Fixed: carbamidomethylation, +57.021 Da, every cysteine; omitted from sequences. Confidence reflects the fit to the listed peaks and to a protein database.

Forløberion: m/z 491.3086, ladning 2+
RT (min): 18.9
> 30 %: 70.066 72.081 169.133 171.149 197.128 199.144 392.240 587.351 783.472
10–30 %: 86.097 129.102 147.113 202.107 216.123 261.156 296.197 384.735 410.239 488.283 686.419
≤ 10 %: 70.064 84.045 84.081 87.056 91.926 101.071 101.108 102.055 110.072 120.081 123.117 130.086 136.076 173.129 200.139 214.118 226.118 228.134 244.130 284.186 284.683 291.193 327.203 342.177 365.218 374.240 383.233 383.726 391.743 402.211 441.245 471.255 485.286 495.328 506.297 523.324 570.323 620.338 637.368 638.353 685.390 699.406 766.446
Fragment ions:
147.113 y1 +K
261.156 y2 +N
374.240 y3 +L
488.283 y4 +N
587.351 y5 +V
686.419 y6 +V
783.472 y7 +P
392.240 y7(2+)
199.144 b2 +VV
296.197 b3 +P
129.102 y1-H2O
130.086 y1-NH3
244.130 y2-NH3
471.255 y4-NH3
570.323 y5-NH3
766.446 y7-NH3
383.726 y7-NH3(2+)
171.149 a2
169.133 internal VP-CO
197.128 internal VP
200.139 internal NL-CO
214.118 internal VN
228.134 internal NL
327.203 internal VNL
342.177 internal NLN
410.239 internal PVVN
441.245 internal VNLN
523.324 internal PVVNL
637.368 internal PVVNLN
70.066 Imm-P
72.081 Imm-V
84.081 Imm-K-NH3
86.097 Imm-L/I
87.056 Imm-N
101.108 Imm-K
Peptide call: VVPVVNLNK
ID confidence: 0.99
Theoretical neutral mass: 980.6019 Da | Precursor error: +0.8 ppm | Share of listed intensity explained: 86% | Cleavages seen: 7 of 8 | Organism: Acetivibrio thermocellus

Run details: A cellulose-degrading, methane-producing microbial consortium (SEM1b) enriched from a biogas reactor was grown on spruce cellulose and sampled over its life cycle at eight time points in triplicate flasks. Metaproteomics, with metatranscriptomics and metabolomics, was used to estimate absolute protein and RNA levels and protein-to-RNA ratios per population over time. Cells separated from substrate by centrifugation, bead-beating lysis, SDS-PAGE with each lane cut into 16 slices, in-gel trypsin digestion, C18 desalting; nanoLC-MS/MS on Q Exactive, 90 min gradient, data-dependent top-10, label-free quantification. Experimental condition: organism: SEM1b microbial consortium (Ruminiclostridium thermocellum, Coprothermobacter proteolyticus, Methanothermobacter thermautotrophicus and others); material: cells from culture; medium: spruce cellulose medium; time: 13 h. Digestion: trypsin. Which instrument and fragmentation? Q Exactive and HCD.